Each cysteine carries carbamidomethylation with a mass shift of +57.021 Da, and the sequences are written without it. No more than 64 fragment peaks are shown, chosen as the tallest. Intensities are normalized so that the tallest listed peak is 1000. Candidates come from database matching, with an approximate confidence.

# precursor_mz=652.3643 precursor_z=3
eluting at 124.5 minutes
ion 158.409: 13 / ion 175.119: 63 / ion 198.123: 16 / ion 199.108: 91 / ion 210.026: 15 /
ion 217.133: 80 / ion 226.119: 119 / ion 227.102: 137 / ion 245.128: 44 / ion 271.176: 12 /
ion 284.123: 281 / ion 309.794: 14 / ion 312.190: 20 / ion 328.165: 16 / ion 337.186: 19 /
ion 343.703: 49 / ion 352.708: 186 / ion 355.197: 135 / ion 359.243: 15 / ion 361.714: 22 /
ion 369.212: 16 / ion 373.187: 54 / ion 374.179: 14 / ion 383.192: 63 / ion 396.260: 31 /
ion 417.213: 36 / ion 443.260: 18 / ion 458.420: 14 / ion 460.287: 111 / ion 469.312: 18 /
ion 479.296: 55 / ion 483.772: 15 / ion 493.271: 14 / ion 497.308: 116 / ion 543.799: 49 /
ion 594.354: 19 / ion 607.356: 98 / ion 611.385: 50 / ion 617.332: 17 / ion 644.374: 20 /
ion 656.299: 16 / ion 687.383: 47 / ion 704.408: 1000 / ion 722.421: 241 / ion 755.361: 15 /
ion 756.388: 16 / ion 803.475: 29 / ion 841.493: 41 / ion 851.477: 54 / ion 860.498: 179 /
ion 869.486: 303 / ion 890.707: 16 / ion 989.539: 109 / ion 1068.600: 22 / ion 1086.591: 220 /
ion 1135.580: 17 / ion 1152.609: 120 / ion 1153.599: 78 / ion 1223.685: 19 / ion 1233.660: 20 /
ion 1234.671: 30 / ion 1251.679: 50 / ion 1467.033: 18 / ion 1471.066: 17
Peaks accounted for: 175.119 [y1], 198.123 [internal PQ-CO], 199.108 [internal TP], 217.133 [internal FP-CO], 226.119 [internal PQ], 227.102 [internal PE], 245.128 [internal FP], 271.176 [y2-NH3], 284.123 [internal PEG], 312.190 [internal PLT], 343.703 [y6-H2O(2+)], 352.708 [y6(2+)], 359.243 [y3], 361.714 [b7(2+)], 369.212 [internal GPLT], 373.187 [internal PQF], 383.192 [internal PEGV], 396.260 [b4], 417.213 [internal PFTA], 443.260 [y4-NH3], 460.287 [y4], 469.312 [a5], 479.296 [b5-H2O], 483.772 [b9(2+)], 497.308 [b5], 543.799 [y10(2+)], 594.354 [b6], 607.356 [y5], 617.332 [y11(2+)], 656.299 [internal PQFPEG], 687.383 [y6-NH3], 704.408 [y6], 722.421 [b7], 803.475 [y7], 841.493 [a8], 851.477 [b8-H2O], 860.498 [y8], 869.486 [b8], 989.539 [y9], 1086.591 [y10], 1135.580 [b11-NH3], 1152.609 [b11], 1233.660 [y11], 1234.671 [y11 iso1], 1251.679 [b12]
Interpretation: KGPLTPQFPEGVPFTAIR
Chance of being right: 0.99
Mods: none
Formula: C92H143N23O24
Theoretical neutral mass: 1954.0676 Da
Precursor mass error: +1.8 ppm
Matched intensity: 89%
Bonds covered: 13 of 17
Measured neutral mass: 1954.071 Da
Order taken from the database: K1-L4, A16-I17

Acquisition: The study covers Leishmania tarentolae and Trypanosoma cruzi cruzi. Cryo-EM study of mitoribosomes purified from the kinetoplastid parasites Leishmania tarentolae and Trypanosoma cruzi. Proteomics of the purified mitoribosome samples identifies their protein composition. The two species are analysed separately, without a treatment comparison. Digest: trypsin. Tandem mass spectra were obtained on Q Exactive.